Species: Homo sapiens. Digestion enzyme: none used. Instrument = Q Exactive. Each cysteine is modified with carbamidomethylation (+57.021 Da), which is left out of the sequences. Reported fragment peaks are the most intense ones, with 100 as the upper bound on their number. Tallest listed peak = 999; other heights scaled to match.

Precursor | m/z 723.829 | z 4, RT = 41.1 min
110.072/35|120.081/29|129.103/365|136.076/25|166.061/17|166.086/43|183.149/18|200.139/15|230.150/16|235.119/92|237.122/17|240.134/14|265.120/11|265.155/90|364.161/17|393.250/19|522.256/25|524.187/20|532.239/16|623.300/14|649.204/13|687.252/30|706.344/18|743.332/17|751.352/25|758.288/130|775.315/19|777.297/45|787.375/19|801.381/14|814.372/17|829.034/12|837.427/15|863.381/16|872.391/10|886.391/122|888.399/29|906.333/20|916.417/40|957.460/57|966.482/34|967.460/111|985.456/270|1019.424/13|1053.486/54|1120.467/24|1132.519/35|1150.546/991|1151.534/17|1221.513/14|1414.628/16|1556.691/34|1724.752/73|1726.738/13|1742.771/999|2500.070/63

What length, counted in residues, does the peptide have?
24 amino acid residues.

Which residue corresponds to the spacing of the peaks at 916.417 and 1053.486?
Here the gap is 137.069, a match for histidine (H) with its residue mass of 137.059.

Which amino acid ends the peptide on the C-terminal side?
Phenylalanine (F)

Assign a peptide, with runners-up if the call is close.
1. KTYETTLEKCCAAADPHECYAKVF (confidence 99%)

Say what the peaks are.
110.072 imm. H
120.081 imm. F
136.076 imm. Y
166.086 y1
200.139 int. AK
230.150 b2
235.119 int. PH
237.122 int. TY-CO
265.120 int. TY
265.155 y2
364.161 int. PHE
393.250 y3
522.256 b4
623.300 b5
687.252 int. PHECY
706.344 b6-H2O
743.332 b12^2+
758.288 int. PHECYA
787.375 y6
814.372 b14^2+
837.427 b7
863.381 b15-NH3^2+
888.399 y22^3+
916.417 y7
966.482 b8
1019.424 y17-H2O^2+
1053.486 y8
1132.519 y9-H2O
1150.546 y9
1414.628 b11
1556.691 b13
1724.752 b15-H2O
1742.771 b15
2500.070 b21